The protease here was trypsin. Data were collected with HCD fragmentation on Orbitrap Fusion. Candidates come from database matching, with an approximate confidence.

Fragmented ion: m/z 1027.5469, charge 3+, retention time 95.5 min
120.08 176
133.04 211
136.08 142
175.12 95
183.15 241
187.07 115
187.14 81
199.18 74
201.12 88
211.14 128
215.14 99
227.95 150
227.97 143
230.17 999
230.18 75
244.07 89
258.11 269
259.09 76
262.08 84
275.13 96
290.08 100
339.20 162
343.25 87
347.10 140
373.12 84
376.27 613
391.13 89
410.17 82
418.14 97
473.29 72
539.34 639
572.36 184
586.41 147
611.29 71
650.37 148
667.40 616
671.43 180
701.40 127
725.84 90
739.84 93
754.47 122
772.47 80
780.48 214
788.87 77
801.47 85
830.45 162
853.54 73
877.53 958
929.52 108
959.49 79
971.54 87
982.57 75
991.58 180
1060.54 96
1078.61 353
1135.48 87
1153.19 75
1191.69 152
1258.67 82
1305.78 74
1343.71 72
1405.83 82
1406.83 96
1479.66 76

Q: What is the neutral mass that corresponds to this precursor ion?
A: Mass (neutral) 3079.619 Da, computed as (m/z − 1.00728) × 3.

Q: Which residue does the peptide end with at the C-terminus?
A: Lysine, symbol K.

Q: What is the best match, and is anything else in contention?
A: {"AGEC(cam)TEEEVDK(tmt)VVTIISNPLQYK(tmt)": 0.99}

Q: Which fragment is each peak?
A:
ion	m/z
immonium C(cam)	133.04
immonium Y	136.08
int. PL-CO	183.15
int. GE	187.07
int. TI-CO	187.14
int. VT	201.12
int. PL	211.14
int. TI	215.14
tag ion	230.17
int. C(cam)T-H2O	244.07
b3	258.11
int. EE	259.09
int. C(cam)T	262.08
int. EC(cam)	290.08
int. PLQ	339.20
int. GEC(cam)	347.10
int. EC(cam)T-H2O	373.12
y1	376.27
int. EC(cam)T	391.13
b4	418.14
int. DK(tmt)	473.29
y2	539.34
int. VDK(tmt)	572.36
y3-NH3	650.37
y3	667.40
int. VDK(tmt)V	671.43
int. EVDK(tmt)	701.40
y4	780.48
b12++	788.87
y5	877.53
y6	991.58
y7	1078.61
y8	1191.69
y10	1405.83
y10 iso1	1406.83

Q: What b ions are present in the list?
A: b3, b4 and b12.